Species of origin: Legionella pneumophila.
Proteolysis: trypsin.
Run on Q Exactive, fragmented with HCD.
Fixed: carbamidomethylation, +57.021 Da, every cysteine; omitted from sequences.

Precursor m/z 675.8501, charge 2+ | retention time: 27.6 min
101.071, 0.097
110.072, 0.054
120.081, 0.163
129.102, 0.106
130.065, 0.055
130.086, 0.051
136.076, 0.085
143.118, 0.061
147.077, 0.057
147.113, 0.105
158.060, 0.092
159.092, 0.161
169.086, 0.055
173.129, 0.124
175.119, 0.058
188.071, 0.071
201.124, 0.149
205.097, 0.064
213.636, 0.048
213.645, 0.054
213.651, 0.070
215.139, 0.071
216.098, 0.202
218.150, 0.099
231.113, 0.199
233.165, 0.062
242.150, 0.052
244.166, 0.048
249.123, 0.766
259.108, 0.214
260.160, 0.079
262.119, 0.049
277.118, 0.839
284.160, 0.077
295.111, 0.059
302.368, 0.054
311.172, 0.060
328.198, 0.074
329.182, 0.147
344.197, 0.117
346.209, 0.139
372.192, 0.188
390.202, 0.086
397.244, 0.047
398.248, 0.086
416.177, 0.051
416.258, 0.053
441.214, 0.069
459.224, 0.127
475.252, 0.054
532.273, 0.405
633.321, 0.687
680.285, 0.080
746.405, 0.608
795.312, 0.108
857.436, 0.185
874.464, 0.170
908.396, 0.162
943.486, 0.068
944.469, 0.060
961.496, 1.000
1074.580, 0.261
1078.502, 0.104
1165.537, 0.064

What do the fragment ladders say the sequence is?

For precursor m/z 675.8501 and charge 2+: neutral mass 1349.686 Da.

y series, C-terminal residue first, counted from water plus a proton (19.018):
y1 147.113: +128.095 = K
y2 218.150: +71.037 = A
y3 346.209: +128.059 = Q
y4 475.252: +129.043 = E
y5 532.273: +57.021 = G
y6 633.321: +101.048 = T
y7 746.405: +113.084 = L/I
y8 874.464: +128.059 = Q
y9 961.496: +87.032 = S
y10 1074.580: +113.084 = L/I
MH+ minus the last y ion: 276.11 = a gap that may be E + F (this step gives no order)

b series, read from the N-terminus, beginning at a proton (1.007):
b2 277.118: +276.111 = a gap that may be E + F (this step gives no order)
b3 390.202: +113.084 = L/I

These singly charged ions give only part of the sequence: [276.111]LSQLTGEQAK. L = Leu or Ile.

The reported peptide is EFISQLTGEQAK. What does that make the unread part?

276.111 = EF (calculated 276.111)
Calculated mass 1349.683 Da; observed 1349.686 Da.

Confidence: 0.99
Annotation: 101.071 (imm(Q)) | 120.081 (imm(F)) | 129.102 (y1-H2O) | 130.086 (y1-NH3) | 147.113 (y1) | 201.124 (y2-NH3) | 215.139 (internal LT) | 216.098 (internal SQ) | 218.150 (y2) | 242.150 (internal QL) | 249.123 (a2) | 259.108 (b2-H2O) | 277.118 (b2) | 328.198 (y3-H2O) | 329.182 (y3-NH3) | 346.209 (y3) | 372.192 (b3-H2O) | 390.202 (b3) | 416.177 (internal TGEQ) | 459.224 (b4-H2O) | 475.252 (y4) | 532.273 (y5) | 633.321 (y6) | 746.405 (y7) | 857.436 (y8-NH3) | 874.464 (y8) | 943.486 (y9-H2O) | 944.469 (y9-NH3) | 961.496 (y9) | 1074.580 (y10)